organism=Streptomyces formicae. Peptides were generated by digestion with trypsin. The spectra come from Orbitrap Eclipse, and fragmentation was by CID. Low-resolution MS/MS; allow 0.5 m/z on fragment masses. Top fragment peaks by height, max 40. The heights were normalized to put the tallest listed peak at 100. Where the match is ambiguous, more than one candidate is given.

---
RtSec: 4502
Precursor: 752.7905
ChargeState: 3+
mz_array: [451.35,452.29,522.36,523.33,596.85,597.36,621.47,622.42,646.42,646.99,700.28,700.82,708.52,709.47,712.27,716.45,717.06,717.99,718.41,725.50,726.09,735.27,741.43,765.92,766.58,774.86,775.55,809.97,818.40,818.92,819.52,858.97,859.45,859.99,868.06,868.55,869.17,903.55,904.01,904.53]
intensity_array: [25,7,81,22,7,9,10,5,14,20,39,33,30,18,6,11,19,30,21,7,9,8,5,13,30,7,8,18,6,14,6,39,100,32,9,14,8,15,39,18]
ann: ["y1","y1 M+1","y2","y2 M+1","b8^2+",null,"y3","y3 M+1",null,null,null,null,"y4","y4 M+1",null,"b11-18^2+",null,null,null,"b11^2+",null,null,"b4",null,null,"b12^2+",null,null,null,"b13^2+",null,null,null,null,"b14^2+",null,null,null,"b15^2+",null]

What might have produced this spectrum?
  (+304.21)-HELGQPILVGTVSVAK(+304.21)	0.99

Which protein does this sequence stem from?
Protein translocase subunit SecA (secA, A0A291QH65), residues 473 to 488.

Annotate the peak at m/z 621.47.
The signal at m/z 621.47 corresponds to y3, namely the last 3 residues (VAK), charge 1+.

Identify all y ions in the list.
y1, y2, y3 and y4.

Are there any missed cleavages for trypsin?
No.